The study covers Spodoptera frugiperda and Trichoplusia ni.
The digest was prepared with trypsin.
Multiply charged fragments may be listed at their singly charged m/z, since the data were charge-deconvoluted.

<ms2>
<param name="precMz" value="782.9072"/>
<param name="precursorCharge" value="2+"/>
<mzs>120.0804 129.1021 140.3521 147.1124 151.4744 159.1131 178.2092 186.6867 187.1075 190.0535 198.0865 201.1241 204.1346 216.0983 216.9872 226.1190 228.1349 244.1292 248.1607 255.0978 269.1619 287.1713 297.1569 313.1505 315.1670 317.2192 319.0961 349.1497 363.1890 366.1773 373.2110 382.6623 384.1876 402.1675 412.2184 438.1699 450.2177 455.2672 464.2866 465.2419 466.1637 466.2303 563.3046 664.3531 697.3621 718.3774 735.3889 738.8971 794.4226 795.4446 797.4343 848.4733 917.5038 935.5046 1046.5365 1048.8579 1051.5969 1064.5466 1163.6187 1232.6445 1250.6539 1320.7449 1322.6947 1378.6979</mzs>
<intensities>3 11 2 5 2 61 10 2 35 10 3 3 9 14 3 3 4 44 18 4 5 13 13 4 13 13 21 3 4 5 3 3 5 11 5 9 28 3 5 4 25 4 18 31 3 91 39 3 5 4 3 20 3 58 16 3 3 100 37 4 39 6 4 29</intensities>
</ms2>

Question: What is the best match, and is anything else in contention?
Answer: SVGASVESLATLSDTK
ID confidence: firm
Runners-up: none close

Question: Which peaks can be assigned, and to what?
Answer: y1-H2O+ (129.1021); y1+ (147.1124); a2+ (159.1131); b2+ (187.1075); internal-GAS-H2O (198.0865); internal-SL (201.1241); internal-GAS (216.0983); b3-H2O+ (226.1190); internal-VGA (228.1349); b3+ (244.1292); y2+ (248.1607); a4+ (287.1713); b4-H2O+ (297.1569); b4+ (315.1670); y3+ (363.1890); internal-SLAT (373.2110); b5-H2O+ (384.1876); y4+ (450.2177); y5+ (563.3046); y6+ (664.3531); y7+ (735.3889); y8+ (848.4733); y9-H2O+ (917.5038); y9+ (935.5046); y10-H2O+ (1046.5365); y10+ (1064.5466); y11+ (1163.6187); y12-H2O+ (1232.6445); y12+ (1250.6539); y14+ (1378.6979)

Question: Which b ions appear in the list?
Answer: b2, b3 and b4.